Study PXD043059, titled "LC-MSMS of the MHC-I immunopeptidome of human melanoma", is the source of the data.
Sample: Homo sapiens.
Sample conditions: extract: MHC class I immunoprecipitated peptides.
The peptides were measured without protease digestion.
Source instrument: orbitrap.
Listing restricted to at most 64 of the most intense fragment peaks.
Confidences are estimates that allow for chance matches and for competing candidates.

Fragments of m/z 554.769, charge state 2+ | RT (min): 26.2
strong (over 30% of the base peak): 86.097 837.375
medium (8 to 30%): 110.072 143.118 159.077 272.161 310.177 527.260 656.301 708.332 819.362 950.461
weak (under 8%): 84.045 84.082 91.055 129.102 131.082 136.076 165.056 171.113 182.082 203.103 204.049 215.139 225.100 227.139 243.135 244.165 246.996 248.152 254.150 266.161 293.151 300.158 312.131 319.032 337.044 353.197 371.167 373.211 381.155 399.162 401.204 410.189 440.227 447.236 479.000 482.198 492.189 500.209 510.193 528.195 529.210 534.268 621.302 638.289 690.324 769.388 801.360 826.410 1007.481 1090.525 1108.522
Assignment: TGIESSSHKY
Est. probability: 99%
Formula: C47H73N13O18
Calculated monoisotopic mass: 1107.5197 Da
Cleavages seen: 9 of 9
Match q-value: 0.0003
Source protein: Delta(24)-sterol reductase (DHCR24, Q15392)
Position in protein: 171-180
Taxon: Homo sapiens
Precursor neutral mass: 1107.523 Da
Residues whose order the peaks leave open: none
Explained peaks: imm E-H2O at 84.045, imm K-NH3 at 84.082, imm L/I at 86.097, imm H at 110.072, a2 at 131.082, imm Y at 136.076, int. GI-CO at 143.118, b2 at 159.077, int. GI at 171.113, y1 at 182.082, int. IE-CO at 215.139, int. SH at 225.100, int. IE at 243.135, a3 at 244.165, b3-H2O at 254.150, int. HK at 266.161, b3 at 272.161, y2-NH3 at 293.151, int. GIE at 300.158, y2 at 310.177, int. SSH at 312.131, int. SHK at 353.197, a4 at 373.211, int. SSSH at 399.162, b4 at 401.204, y7-H2O²⁺ at 410.189, int. SSHK at 440.227, y3 at 447.236, y4 at 534.268, y5 at 621.302, y6-H2O at 690.324, y6 at 708.332, y7-H2O at 819.362, y7 at 837.375, y8 at 950.461, y9 at 1007.481, parent at 1108.522